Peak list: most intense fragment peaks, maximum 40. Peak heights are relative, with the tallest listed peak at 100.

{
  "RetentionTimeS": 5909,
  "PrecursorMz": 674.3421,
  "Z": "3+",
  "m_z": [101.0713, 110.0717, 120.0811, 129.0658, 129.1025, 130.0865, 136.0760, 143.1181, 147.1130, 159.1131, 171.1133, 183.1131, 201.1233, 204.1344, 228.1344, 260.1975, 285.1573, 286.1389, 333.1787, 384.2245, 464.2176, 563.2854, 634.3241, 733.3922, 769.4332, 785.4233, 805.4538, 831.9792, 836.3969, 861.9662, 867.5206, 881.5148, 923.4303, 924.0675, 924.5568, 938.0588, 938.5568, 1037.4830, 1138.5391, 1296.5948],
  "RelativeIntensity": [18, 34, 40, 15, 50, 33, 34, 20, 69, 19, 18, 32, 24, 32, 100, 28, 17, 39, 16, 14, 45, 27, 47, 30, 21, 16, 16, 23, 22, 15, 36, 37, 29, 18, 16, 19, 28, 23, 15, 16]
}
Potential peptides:
1. GAVVGIDLGTTNSCVAVMEGK (0.99)
Chemical formula: C84H145N23O30S2
Intensity explained: 58%
Protein: Stress-70 protein, mitochondrial (Hspa9, P38647)
Protein positions: 53-73
Stretches of unproven order: G1-A2, V4-G5, I6-L8, G9-T11
Interpreted peaks:
- a2, 101.0713
- b2, 129.0658
- y1-H2O, 129.1025
- y1-NH3, 130.0865
- internal AV-CO, 143.1181
- y1, 147.1130
- internal AV, 171.1133
- y2, 204.1344
- b3, 228.1344
- internal GID, 286.1389
- y3, 333.1787
- b5, 384.2245
- y4, 464.2176
- y5, 563.2854
- y6, 634.3241
- y7, 733.3922
- y8, 836.3969
- y9, 923.4303
- y10, 1037.4830
- y13, 1296.5948

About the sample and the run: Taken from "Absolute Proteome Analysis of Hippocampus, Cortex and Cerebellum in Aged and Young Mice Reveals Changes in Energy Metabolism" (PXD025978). The sample was taken from Mus musculus. Brain regions lysed in SDS; MED FASP digestion with LysC then trypsin without cysteine alkylation; LC-MS/MS on Q Exactive HF; MaxQuant analysis with total protein approach quantification. Sample conditions: strain: C57BL/10J; extract: SDS lysate, MED FASP LysC and trypsin digest. Digested with trypsin. Acquisition details: instrument Q Exactive HF, fragmentation HCD.